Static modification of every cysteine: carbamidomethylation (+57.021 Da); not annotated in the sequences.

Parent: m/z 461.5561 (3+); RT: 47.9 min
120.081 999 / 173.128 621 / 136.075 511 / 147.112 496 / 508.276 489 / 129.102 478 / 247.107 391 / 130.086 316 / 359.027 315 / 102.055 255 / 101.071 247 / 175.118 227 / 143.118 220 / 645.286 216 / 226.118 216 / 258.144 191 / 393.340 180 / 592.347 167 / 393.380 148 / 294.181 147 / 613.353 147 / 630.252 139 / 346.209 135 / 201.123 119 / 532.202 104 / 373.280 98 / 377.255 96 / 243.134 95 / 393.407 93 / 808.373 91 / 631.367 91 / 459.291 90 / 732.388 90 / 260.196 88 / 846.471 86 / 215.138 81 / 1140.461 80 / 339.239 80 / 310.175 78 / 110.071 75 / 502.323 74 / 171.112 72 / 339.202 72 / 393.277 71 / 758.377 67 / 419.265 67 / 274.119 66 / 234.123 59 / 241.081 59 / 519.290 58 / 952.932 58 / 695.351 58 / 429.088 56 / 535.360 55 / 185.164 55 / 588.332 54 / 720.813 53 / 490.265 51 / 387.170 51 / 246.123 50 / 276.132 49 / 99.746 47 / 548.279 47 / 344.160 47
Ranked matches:
1. QFEQDFEIAQK	99%
PTMs: none; Calculated monoisotopic mass: 1381.6514 Da; Precursor mass error: -3.6 ppm; Matched intensity: 34%; Bonds covered: 5 of 10; Organism: Schistosoma mansoni; Precursor neutral mass: 1381.646 Da; Order not shown by the fragments: Q1-F2, E3-F6, A9-Q10
Fragment annotation:
101.071 a(1)
102.055 Imm-E
120.081 Imm-F
129.102 y(1)-H2O
130.086 y(1)-NH3
147.112 y(1)
258.144 y(2)-NH3
276.132 b(2)
346.209 y(3)
387.170 b(3)-H2O
459.291 y(4)
588.332 y(5)
630.252 b(5)-H2O

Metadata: The sample derives from Schistosoma mansoni. The sample was digested using trypsin. The instrument was Q Exactive HF.